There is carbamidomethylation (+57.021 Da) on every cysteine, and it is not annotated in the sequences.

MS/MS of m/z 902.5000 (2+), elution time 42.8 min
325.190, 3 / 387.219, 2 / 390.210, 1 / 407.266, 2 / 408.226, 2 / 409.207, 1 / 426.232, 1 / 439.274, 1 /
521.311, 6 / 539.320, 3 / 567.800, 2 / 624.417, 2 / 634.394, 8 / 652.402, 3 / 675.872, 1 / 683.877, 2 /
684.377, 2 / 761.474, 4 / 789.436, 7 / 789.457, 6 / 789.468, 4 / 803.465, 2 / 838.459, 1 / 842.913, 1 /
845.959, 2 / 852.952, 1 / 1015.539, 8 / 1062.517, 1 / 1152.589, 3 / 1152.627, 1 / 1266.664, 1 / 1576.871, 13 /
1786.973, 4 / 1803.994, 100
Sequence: INPLTIHPDTTLAEIR
Confidence in the match: 99%
Alternative assignments: none in contention
Modifications: none; Molecular formula: C80H134N22O25; Theoretical neutral mass: 1802.9890 Da; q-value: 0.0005; Species: Caulobacter vibrioides; Measured neutral mass: 1802.985 Da; Specificity: one end was not made by the enzyme
Assignments: 1803.994 [parent] | 1576.871 [y14] | 634.394 [b6-H2O] | 1015.539 [y9] | 521.311 [b5-H2O] | 789.457 [b7] | 1152.589 [y10] | 539.320 [b5] | 325.190 [b3] | 652.402 [b6] | 567.800 [y10-H2O++] | 683.877 [y12++] | 684.377 [y12++ 13C] | 803.465 [y7] | 845.959 [y15++] | 426.232 [NPLT internal]

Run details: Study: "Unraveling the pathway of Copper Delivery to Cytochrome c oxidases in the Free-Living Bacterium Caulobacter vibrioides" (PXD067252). The sample analysed here came from Caulobacter vibrioides NA1000. Sample conditions: strain: NA1000; material: whole cells. Proteolytic enzyme: trypsin. Data acquired on timsTOF Pro.